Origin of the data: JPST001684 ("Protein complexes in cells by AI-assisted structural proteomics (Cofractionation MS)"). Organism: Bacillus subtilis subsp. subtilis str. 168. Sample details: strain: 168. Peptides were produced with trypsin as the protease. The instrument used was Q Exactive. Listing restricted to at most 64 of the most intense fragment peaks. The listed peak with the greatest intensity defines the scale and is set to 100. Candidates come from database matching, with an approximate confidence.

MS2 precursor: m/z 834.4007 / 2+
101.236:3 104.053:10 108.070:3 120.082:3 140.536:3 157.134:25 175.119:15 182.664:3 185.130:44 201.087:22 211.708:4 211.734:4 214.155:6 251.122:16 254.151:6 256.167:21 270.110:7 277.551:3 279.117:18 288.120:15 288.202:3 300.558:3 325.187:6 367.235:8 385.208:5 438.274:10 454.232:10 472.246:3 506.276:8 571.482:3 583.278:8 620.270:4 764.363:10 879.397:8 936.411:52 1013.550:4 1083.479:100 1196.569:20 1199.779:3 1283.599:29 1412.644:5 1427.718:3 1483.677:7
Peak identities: 175.119: y1; 288.202: y2; 506.276: y4; 764.363: y6; 879.397: y7; 936.411: y8; 1083.479: y9; 1196.569: y10; 1283.599: y11; 1412.644: y12; 1483.677: y13; 185.130: b2; 256.167: b3; 385.208: b4; 472.246: b5; 454.232: b5-H2O; 157.134: a2; 201.087: AE internal; 270.110: AES-H2O internal; 288.120: AES internal; 104.053: M immonium; 120.082: F immonium
Best match: ALAESIFGDEESMIR
Confidence: 99%
Mods: none
Monoisotopic mass: 1666.7872 Da
Error: -0.2 ppm
Bond coverage: 11 of 14
Measured neutral mass: 1666.787 Da
Order not fixed by the main ion series: A1-L2, S12-M13